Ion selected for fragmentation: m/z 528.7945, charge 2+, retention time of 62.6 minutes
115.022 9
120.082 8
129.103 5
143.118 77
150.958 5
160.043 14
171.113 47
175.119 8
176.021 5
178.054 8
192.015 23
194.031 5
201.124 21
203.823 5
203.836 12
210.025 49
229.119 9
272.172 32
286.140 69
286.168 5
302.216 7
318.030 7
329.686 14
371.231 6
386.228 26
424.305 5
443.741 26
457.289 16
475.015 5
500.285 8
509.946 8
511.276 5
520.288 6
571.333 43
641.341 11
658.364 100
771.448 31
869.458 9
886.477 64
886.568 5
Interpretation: GLDLSNGKPR
Probability correct: 99%
Other contenders: none close
Formula: C44H77N15O15
Precursor error: +2.0 ppm
Intensity explained: 74%
Measured neutral mass: 1055.574 Da
Order taken from the database: G7-K8
Assignments:
- 143.118: a2
- 171.113: b2
- 175.119: y1
- 201.124: internal LS
- 229.119: internal LD
- 272.172: y2
- 286.140: b3
- 286.168: y5²⁺
- 329.686: y6²⁺
- 386.228: y7²⁺
- 443.741: y8²⁺
- 457.289: y4
- 500.285: y9²⁺
- 571.333: y5
- 641.341: y6-NH3
- 658.364: y6
- 771.448: y7
- 886.477: y8

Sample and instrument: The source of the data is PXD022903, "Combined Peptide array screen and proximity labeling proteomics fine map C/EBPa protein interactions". Sample origin: Homo sapiens. Sample conditions: strain: NB4; material: cells; extract: neutravidin pulldown of biotinylated proteins; method: BioID, label-free DDA, Q Exactive HF-X. The protease here was trypsin. Fragmented by HCD.